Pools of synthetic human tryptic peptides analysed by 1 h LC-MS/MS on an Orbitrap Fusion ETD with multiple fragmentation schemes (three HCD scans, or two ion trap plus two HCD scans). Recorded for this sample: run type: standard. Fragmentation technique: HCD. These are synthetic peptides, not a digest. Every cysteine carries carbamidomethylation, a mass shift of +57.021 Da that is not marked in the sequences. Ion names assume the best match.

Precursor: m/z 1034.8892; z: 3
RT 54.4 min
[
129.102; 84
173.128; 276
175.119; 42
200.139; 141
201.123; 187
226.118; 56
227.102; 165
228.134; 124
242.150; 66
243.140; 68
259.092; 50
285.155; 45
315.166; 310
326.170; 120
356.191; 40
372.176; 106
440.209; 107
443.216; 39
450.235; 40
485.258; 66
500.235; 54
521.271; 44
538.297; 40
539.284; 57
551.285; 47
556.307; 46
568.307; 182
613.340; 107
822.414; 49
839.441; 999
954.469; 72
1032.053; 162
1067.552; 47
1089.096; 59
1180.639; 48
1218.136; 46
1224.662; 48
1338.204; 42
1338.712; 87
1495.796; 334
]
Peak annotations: 175.119 is y1 +R | 613.340 is y4 +KYF | 839.441 is y6 +PE | 954.469 is y7 +D | 1067.552 is y8 +L | 1180.639 is y9 +L | 1495.796 is y12 +PAF | 1032.053 is y17++ | 1338.204 is y23++ | 201.123 is b2 +SL | 315.166 is b3 +N | 556.307 is b6 +IGA | 822.414 is y6-NH3 | 538.297 is b6-H2O | 539.284 is b6-NH3 | 173.128 is a2 | 200.139 is int. LN-CO | 227.102 is int. PE | 228.134 is int. LN | 242.150 is int. IGA | 259.092 is int. EE | 285.155 is int. NIG | 326.170 is int. PEV | 356.191 is int. NIGA | 372.176 is int. LEE | 443.216 is int. ALEE | 485.258 is int. LEEL | 568.307 is int. PEVNK | 1338.712 is y23++ iso1
Peptide call: SLNIGALEELPEVNKPAFLLDPEKYFR
How sure: near certain, 99%
Matched intensity: 86% | Cleavages seen: 12 of 26 | Observed mass: 3101.646 Da | Residues whose order the peaks leave open: S1-L2, G5-A6, L7-L10, P11-K15, P16-F18, P22-E23, K24-F26